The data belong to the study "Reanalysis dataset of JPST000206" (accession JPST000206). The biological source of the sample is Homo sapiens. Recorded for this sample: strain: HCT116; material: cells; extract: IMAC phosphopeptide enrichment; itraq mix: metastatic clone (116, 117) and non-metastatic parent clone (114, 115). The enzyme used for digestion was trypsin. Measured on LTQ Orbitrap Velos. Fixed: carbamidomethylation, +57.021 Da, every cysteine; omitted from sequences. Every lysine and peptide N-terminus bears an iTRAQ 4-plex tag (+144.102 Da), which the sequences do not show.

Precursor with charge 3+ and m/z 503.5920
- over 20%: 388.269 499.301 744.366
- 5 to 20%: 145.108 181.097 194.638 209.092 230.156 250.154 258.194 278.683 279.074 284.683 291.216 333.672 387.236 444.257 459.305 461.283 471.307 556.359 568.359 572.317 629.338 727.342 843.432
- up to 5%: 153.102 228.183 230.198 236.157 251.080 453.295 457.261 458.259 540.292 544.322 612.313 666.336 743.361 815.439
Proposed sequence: LEGQGDVPT[Phospho]PK [0.99]
PTMs: phosphorylation on T9
Monoisotopic mass: 1507.7527 Da
Intensity explained: 63%
Backbone bonds with an ion: 9 of 10
Protein: Protein SGT1 homolog (SUGT1, Q9Y2Z0)
Position in protein: 257-267
Species: Homo sapiens
Neutral mass: 1507.754 Da
Peak annotations: y1 291.216 | y2 388.269 | y2²⁺ 194.638 | y4 666.336 | y4²⁺ 333.672 | b1 258.194 | b2 387.236 | b3 444.257 | b4 572.317 | b5 629.338 | b6 744.366 | b7 843.432 | y3-H3PO4 471.307 | y3-H3PO4²⁺ 236.157 | y4-H3PO4 568.359 | y4-H3PO4²⁺ 284.683 | b5-NH3 612.313 | b6-NH3 727.342 | a1 230.198 | a4 544.322 | a7 815.439 | int PT[Phospho]-CO 251.080 | int PT[Phospho] 279.074 | cleaved tag 145.108